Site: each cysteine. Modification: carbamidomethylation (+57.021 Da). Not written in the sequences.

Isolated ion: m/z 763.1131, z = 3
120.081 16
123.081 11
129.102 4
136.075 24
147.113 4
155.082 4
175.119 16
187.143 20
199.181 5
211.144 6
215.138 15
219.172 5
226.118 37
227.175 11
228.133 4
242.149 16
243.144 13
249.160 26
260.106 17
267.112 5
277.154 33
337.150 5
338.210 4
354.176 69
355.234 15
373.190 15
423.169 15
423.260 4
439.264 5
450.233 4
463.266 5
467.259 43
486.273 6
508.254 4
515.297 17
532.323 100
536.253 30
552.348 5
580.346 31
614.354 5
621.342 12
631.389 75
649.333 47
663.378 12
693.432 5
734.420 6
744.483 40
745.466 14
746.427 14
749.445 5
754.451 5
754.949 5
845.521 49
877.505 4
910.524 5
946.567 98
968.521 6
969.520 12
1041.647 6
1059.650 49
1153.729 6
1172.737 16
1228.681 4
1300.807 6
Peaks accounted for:
* 175.119 = y1
* 532.323 = y4
* 631.389 = y5
* 744.483 = y6
* 845.521 = y7
* 423.260 = y7(2+)
* 946.567 = y8
* 1059.650 = y9
* 1172.737 = y10
* 1300.807 = y11
* 277.154 = b2
* 536.253 = b4
* 649.333 = b5
* 1228.681 = b10
* 515.297 = y4-NH3
* 614.354 = y5-NH3
* 1041.647 = y9-H2O
* 754.451 = y13-H2O(2+)
* 754.949 = y13-NH3(2+)
* 969.520 = b8-H2O
* 249.160 = a2
* 508.254 = a4
* 621.342 = a5
* 187.143 = int LT-CO
* 199.181 = int LI-CO
* 211.144 = int IP
* 215.138 = int LT
* 226.118 = int PQ
* 227.175 = int LI
* 242.149 = int QL
* 260.106 = int MQ
* 354.176 = int PQQ
* 355.234 = int QLI
* 373.190 = int MQL
* 423.169 = int YMQ
* 467.259 = int IPQQ
* 486.273 = int MQLI
* 580.346 = int PQQLL
* 120.081 = imm(F)
* 136.075 = imm(Y)
Hits:
  LYMQLIPQQLLTTLVPLFR 0.99
Mods: none; Calculated mass: 2286.3174 Da; Error: +0.0 ppm; Protein match: Prostate tumor-overexpressed gene 1 protein (PTOV1, Q86YD1); Species: Homo sapiens; Order not fixed by the main ion series: L1-Y2, M3-Q4, I6-Q8, P16-F18

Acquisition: The sample comes from Homo sapiens. Sample conditions: run type: fraction series; strain: HEK293; material: cells; dose: 1 mg peptide; fraction: 06. Proteins were digested with trypsin. Fragmentation method: HCD.